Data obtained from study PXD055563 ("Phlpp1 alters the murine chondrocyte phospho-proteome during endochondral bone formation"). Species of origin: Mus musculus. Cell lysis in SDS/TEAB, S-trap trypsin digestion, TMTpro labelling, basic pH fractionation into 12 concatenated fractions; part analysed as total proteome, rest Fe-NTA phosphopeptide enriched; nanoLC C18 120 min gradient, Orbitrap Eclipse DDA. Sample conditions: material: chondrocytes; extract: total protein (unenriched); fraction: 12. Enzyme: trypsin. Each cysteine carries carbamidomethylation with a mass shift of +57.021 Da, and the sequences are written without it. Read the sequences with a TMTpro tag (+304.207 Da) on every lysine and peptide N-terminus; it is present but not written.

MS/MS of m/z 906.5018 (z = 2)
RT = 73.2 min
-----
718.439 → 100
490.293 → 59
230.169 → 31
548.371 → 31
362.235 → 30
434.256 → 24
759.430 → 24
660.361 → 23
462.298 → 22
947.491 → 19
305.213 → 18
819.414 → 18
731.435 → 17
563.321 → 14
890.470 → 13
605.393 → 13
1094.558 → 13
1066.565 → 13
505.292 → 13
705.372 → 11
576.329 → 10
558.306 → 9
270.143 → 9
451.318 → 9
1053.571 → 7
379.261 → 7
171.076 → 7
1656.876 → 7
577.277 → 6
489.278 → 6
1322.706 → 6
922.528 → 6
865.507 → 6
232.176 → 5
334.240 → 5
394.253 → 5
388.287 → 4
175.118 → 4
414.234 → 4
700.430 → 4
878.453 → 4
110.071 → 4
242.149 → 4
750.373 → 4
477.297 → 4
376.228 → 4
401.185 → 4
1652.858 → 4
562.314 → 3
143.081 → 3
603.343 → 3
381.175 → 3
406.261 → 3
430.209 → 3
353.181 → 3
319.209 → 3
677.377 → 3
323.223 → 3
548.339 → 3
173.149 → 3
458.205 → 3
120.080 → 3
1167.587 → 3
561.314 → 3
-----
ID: GQP(+15.99)GVMGFP(+15.99)GPK
Match confidence: 90%
Modified residues: oxidation on P3 and oxidation on P9 | Chemical formula: C69[13C]14H132N16[15N]4O22S | Share of listed intensity explained: 66% | Bonds covered: 11 of 11 | Measured neutral mass: 1810.989 Da | Residues whose order the peaks leave open: none
Peak identities:
-----
718.439 → 100 <y4+>
490.293 → 59 <b2+>
230.169 → 31 <?>
548.371 → 31 <y2+>
362.235 → 30 <b1+>
434.256 → 24 <?>
759.430 → 24 <b5+>
660.361 → 23 <b4+>
462.298 → 22 <a2+>
947.491 → 19 <b7+>
305.213 → 18 <whole tag>
819.414 → 18 <?>
731.435 → 17 <a5+>
563.321 → 14 <?>
890.470 → 13 <b6+>
605.393 → 13 <y3+>
1094.558 → 13 <b8+>
1066.565 → 13 <a8+>
505.292 → 13 <?>
705.372 → 11 <?>
576.329 → 10 <?>
558.306 → 9 <?>
270.143 → 9 <P(+15.99)GV internal>
451.318 → 9 <y1+>
1053.571 → 7 <y7+>
379.261 → 7 <?>
171.076 → 7 <P(+15.99)G internal>
1656.876 → 7 <?>
577.277 → 6 <?>
489.278 → 6 <?>
1322.706 → 6 <y10+>
922.528 → 6 <y6+>
865.507 → 6 <y5+>
232.176 → 5 <?>
334.240 → 5 <a1+>
394.253 → 5 <?>
388.287 → 4 <?>
175.118 → 4 <?>
414.234 → 4 <?>
700.430 → 4 <y4-H2O+>
878.453 → 4 <?>
110.071 → 4 <?>
242.149 → 4 <?>
750.373 → 4 <?>
477.297 → 4 <?>
376.228 → 4 <?>
401.185 → 4 <P(+15.99)GVM internal>
1652.858 → 4 <?>
562.314 → 3 <?>
143.081 → 3 <P(+15.99)G-CO internal>
603.343 → 3 <b3+>
381.175 → 3 <?>
406.261 → 3 <?>
430.209 → 3 <?>
353.181 → 3 <?>
319.209 → 3 <?>
677.377 → 3 <?>
323.223 → 3 <?>
548.339 → 3 <?>
173.149 → 3 <?>
458.205 → 3 <P(+15.99)GVMG internal>
120.080 → 3 <Imm-F>
1167.587 → 3 <?>
561.314 → 3 <?>
-----